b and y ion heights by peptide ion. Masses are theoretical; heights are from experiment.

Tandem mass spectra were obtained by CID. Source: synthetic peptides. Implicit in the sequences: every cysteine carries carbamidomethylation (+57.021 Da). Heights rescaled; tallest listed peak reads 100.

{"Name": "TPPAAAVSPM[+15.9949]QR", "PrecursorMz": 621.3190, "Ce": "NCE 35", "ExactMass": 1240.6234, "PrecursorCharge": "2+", "mz": [199.108, 296.160, 367.198, 438.235, 450.213, 509.272, 522.269, 547.266, 570.795, 608.340, 634.298, 695.372, 733.366, 804.403, 875.440, 946.477, 1043.530, 1067.519], "y": [6, 3, 9, 21, 2, 27, 84, 45, 45, 61, 100, 21, 53, 49, 25, 10, 73, 2], "label": ["b2", "b3", "b4", "b5", "y3", "b6", "y10 2+", "y4", "y11 2+", "b7", "y5", "b8", "y6", "y7", "y8", "y9", "y10", "b11"]}

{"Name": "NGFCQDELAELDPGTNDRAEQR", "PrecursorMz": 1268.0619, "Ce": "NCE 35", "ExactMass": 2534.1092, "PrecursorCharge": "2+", "mz": [503.257, 659.358, 722.256, 851.299, 907.437, 964.383, 1035.420, 1108.995, 1143.550, 1164.463, 1182.530, 1258.577, 1277.547, 1371.661, 1392.574, 1876.765], "y": [2, 7, 2, 1, 7, 4, 5, 5, 100, 6, 1, 1, 3, 2, 43, 2], "label": ["y4", "y5", "b6", "b7", "y16 2+", "b8", "b9", "y19 2+", "y10", "b10", "y20 2+", "y11", "b11", "y12", "b12", "b17"]}

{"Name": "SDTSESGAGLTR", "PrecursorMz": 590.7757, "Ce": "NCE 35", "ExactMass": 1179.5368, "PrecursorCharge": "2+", "mz": [175.119, 203.066, 276.167, 304.114, 389.251, 391.146, 395.706, 439.222, 446.272, 489.746, 517.309, 520.189, 547.260, 574.331, 607.221, 661.363, 664.242, 735.279, 790.405, 792.301, 877.437, 905.385, 978.485, 1006.432], "y": [3, 3, 24, 11, 10, 4, 1, 2, 55, 43, 20, 24, 5, 58, 13, 100, 6, 22, 34, 5, 30, 17, 10, 5], "label": ["y1", "b2", "y2", "b3", "y3", "b4", "y8 2+", "y9 2+", "y4", "y10 2+", "y5", "b5", "y11 2+", "y6", "b6", "y7", "b7", "b8", "y8", "b9", "y9", "b10", "y10", "b11"]}

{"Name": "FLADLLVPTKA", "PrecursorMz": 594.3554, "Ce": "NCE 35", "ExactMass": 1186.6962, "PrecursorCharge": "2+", "mz": [261.160, 314.705, 319.198, 332.197, 416.250, 428.761, 447.224, 464.279, 515.319, 549.832, 560.308, 628.403, 673.392, 741.487, 772.460, 856.514, 927.551, 970.561, 1040.635], "y": [15, 2, 3, 7, 100, 14, 3, 24, 34, 37, 17, 25, 19, 5, 92, 7, 41, 7, 5], "label": ["b2", "y6 2+", "y3", "b3", "y4", "y8 2+", "b4", "y9 2+", "y5", "b10 2+", "b5", "y6", "b6", "y7", "b7", "y8", "y9", "b9", "y10"]}

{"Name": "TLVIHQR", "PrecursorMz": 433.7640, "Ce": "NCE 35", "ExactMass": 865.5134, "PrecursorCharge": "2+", "mz": [175.119, 215.139, 277.164, 303.178, 314.207, 326.698, 383.240, 427.292, 440.236, 553.320, 564.350, 652.389, 692.409], "y": [5, 55, 6, 22, 36, 99, 12, 1, 48, 86, 12, 100, 4], "label": ["y1", "b2", "y4 2+", "y2", "b3", "y5 2+", "y6 2+", "b4", "y3", "y4", "b5", "y5", "b6"]}

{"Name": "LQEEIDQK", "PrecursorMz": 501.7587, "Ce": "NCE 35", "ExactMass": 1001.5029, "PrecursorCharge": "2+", "mz": [242.150, 275.171, 371.193, 390.198, 445.217, 613.319, 632.325, 728.346, 761.368, 856.405, 889.426], "y": [30, 16, 7, 12, 10, 6, 14, 24, 100, 2, 3], "label": ["b2", "y2", "b3", "y3", "y7 2+", "b5", "y5", "b6", "y6", "b7", "y7"]}